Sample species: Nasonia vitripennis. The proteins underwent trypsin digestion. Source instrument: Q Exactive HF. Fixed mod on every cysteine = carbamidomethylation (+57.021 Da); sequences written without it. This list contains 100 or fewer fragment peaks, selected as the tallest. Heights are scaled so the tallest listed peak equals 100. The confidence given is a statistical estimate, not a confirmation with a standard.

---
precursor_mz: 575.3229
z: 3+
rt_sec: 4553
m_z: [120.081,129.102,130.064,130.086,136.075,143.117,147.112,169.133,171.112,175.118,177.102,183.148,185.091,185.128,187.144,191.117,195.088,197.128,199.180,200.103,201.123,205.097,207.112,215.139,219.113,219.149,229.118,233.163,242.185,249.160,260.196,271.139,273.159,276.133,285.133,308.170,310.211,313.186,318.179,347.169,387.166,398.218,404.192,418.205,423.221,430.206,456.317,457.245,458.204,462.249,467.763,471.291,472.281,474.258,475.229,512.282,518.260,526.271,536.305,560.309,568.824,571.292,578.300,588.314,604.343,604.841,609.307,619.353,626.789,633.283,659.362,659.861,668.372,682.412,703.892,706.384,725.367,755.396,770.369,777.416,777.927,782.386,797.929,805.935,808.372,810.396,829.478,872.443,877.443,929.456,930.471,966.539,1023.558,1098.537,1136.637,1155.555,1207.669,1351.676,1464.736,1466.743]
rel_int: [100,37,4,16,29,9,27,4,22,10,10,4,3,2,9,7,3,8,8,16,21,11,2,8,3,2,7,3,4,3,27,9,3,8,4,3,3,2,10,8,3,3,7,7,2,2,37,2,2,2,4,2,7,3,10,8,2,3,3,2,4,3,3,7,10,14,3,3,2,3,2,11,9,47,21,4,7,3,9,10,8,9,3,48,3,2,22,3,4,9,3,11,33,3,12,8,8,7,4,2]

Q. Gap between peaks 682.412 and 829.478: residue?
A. They sit 147.066 apart, and that matches phenylalanine (F) (residue mass 147.068).

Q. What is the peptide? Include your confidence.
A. IGFAQAIGHFPEPVLK 99%

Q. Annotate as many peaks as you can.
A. 120.081 imm. F | 129.102 y1-18 | 130.086 y1-17 | 143.117 a2 | 147.112 y1 | 169.133 int PV-28 | 171.112 b2 | 177.102 int GF-28 | 185.128 int AI | 191.117 int FA-28 | 195.088 int GH | 197.128 int PV | 200.103 int AQ | 205.097 int GF | 219.113 int FA | 242.185 y2-18 | 260.196 y2 | 271.139 int AQA | 276.133 int GFA | 285.133 int HF | 308.170 int IGH | 310.211 int PVL | 313.186 int QAI | 318.179 b3 | 347.169 int FAQ | 404.192 int GFAQ | 418.205 int FAQA | 423.221 int PEPV | 456.317 y4 | 512.282 y9^2 | 536.305 int PEPVL | 560.309 y10-17^2 | 568.824 y10^2 | 588.314 b6 | 604.343 y11^2 | 604.841 y11^2+i | 659.362 y12-18^2 | 659.861 y12-17^2 | 668.372 y12^2 | 682.412 y6 | 703.892 y13^2 | 805.935 y15^2 | 829.478 y7 | 966.539 y8 | 1023.558 y9 | 1136.637 y10 | 1207.669 y11

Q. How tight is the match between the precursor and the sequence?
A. The error is +0.7 ppm relative to the theoretical m/z of 575.3225.

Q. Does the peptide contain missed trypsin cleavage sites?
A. The peptide contains none.